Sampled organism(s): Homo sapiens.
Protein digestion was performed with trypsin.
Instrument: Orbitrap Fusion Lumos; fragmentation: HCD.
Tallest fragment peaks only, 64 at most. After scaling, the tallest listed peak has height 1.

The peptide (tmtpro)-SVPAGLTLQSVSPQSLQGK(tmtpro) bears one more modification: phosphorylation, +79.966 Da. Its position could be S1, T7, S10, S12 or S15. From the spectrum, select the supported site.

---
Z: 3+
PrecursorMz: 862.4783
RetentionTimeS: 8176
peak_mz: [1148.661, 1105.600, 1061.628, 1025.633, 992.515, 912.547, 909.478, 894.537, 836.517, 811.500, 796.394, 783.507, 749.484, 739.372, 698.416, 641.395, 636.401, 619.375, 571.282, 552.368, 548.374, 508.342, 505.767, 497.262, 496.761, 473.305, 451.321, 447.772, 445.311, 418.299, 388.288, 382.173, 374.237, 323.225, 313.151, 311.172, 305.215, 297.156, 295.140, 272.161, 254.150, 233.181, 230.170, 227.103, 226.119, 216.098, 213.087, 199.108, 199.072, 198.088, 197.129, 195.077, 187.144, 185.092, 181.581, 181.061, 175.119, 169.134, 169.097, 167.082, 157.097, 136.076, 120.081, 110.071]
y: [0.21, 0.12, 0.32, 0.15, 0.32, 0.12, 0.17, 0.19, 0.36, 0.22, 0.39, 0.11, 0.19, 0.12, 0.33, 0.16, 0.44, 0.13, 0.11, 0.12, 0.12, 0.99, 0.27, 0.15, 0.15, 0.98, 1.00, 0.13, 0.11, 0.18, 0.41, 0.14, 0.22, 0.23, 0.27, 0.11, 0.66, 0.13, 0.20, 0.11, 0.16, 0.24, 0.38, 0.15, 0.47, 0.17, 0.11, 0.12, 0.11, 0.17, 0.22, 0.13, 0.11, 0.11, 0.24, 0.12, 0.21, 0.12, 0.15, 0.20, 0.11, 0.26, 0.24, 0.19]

Modification at S1 explains b4 at 739.372, b5 at 796.394 and b6 at 909.478; modification at T7 does not. Agreement with b4 at 739.372, b5 at 796.394 and b6 at 909.478 is found for S1 but not for S10. A fit to b5 at 796.394, b6 at 909.478 and y8 at 1148.661 is obtained with S1 and not with S12. The site is S1: (tmtpro)-S(ph)VPAGLTLQSVSPQSLQGK(tmtpro).

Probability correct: 0.99
Fragment matches:
int. SP-CO	157.097
int. SP-H2O	167.082
int. PA	169.097
int. VP-CO	169.134
int. SP	185.092
int. VP	197.129
int. QS-H2O	198.088
int. QS	216.098
int. PQ	226.119
int. GLT-H2O	254.150
int. GLT	272.161
int. SPQ-H2O	295.140
intact tag	305.215
int. SPQ	313.151
y1	451.321
b2-H3PO4	473.305
y2	508.342
b2	571.282
y3-NH3	619.375
y3	636.401
b4-H3PO4	641.395
b5-H3PO4	698.416
b4	739.372
y4	749.484
b5	796.394
b6-H3PO4	811.500
y5	836.517
b6	909.478
b7-H3PO4	912.547
b7-H2O	992.515
b8-H3PO4	1025.633
y7	1061.628
b8-H2O	1105.600
y8	1148.661